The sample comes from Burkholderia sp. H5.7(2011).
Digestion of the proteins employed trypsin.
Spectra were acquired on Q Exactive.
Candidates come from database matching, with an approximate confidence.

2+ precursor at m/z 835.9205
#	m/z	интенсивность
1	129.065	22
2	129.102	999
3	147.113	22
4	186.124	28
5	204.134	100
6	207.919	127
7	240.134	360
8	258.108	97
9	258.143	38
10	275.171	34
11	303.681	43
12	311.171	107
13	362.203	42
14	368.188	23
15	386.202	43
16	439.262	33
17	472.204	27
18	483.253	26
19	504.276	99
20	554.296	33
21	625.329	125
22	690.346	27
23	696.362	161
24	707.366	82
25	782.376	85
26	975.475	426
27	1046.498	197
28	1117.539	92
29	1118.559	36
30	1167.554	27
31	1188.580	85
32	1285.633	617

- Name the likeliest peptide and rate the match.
  AGEKPAAAPTSADAASAGK [99%]

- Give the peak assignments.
  129.10 (y1-H2O); 1285.63 (y15); 975.48 (y11); 240.13 (int(PAA)); 1046.50 (y12); 696.36 (b8); 625.33 (b7); 311.17 (int(PAAA)); 204.13 (y2); 504.28 (y6); 258.11 (b3); 1117.54 (y13); 1188.58 (y14); 707.37 (y16++); 386.20 (b4); 362.20 (y4); 258.14 (y3-NH3); 275.17 (y3); 554.30 (b6); 186.12 (y2-H2O); 472.20 (int(PTSAD)); 1167.55 (b13); 690.35 (y8); 483.25 (b5); 368.19 (b4-H2O); 147.11 (y1); 129.07 (b2)